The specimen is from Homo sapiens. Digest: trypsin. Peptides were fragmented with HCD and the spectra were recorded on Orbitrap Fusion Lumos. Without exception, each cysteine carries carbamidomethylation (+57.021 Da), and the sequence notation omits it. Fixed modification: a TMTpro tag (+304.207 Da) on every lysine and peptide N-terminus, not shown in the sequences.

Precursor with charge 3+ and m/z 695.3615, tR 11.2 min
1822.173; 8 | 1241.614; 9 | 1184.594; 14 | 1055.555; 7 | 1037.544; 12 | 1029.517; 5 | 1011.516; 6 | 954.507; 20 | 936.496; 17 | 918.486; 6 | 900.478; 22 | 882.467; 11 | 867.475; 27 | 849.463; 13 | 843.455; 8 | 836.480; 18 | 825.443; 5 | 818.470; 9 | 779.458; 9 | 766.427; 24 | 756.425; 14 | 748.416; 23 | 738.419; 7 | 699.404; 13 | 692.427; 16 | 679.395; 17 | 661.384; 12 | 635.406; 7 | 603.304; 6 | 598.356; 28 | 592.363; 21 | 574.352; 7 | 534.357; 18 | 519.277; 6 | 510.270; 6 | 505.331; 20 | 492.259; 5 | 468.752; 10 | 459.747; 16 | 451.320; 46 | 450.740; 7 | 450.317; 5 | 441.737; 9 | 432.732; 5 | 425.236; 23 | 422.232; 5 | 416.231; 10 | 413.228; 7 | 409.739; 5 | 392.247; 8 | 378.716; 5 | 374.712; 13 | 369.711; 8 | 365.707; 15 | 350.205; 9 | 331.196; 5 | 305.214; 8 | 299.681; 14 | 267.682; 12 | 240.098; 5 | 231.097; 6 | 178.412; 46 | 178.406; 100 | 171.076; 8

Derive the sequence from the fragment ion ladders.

Precursor m/z 695.3615 at 3+ works out to 2083.063 Da neutral mass.

For the y series, read from the C-terminus and start from water plus a proton (19.018):
y1 451.320: +432.302 = K(+304.21)
y2 598.356: +147.036 = M(+15.99)
y3 699.404: +101.048 = T
y4 756.425: +57.021 = G
y5 843.455: +87.030 = S
y6 900.478: +57.023 = G
y7 1029.517: +129.039 = E
Subtracting the last y ion from MH+: 1054.55 = a gap, not read here

b series, read from the N-terminus, beginning at a proton (1.007):
b1 392.247: +391.240 = S with the terminal +304.21
b2 505.331: +113.084 = L/I
b3 592.363: +87.032 = S
b4 679.395: +87.032 = S
b5 766.427: +87.032 = S
b6 867.475: +101.048 = T
b7 954.507: +87.032 = S
b8 1055.555: +101.048 = T
b9 1184.594: +129.039 = E
b10 1241.614: +57.020 = G

It matches SLSSSTSTEGSGTM[Oxidation]K, which is 2083.060 Da by calculation. These steps cannot tell L from I.

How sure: near certain
Matched peaks:
- int. TE, 231.097
- y2-CH4SO^2+, 267.682
- y2^2+, 299.681
- cleaved tag, 305.214
- y3^2+, 350.205
- y4-H2O^2+, 369.711
- y4^2+, 378.716
- b1, 392.247
- y5-H2O^2+, 413.228
- y5^2+, 422.232
- y6-H2O^2+, 441.737
- y6^2+, 450.740
- y1, 451.320
- b2, 505.331
- y2-CH4SO, 534.357
- b3-H2O, 574.352
- b3, 592.363
- y2, 598.356
- y3-CH4SO, 635.406
- b4-H2O, 661.384
- b4, 679.395
- y4-CH4SO, 692.427
- y3, 699.404
- y4-H2O, 738.419
- b5-H2O, 748.416
- y4, 756.425
- b5, 766.427
- y5-CH4SO, 779.458
- y5-H2O, 825.443
- y6-CH4SO, 836.480
- y5, 843.455
- b6-H2O, 849.463
- b6, 867.475
- y6-H2O, 882.467
- y6, 900.478
- b7-H2O, 936.496
- b7, 954.507
- y7-H2O, 1011.516
- y7, 1029.517
- b8-H2O, 1037.544
- b8, 1055.555
- b9, 1184.594
- b10, 1241.614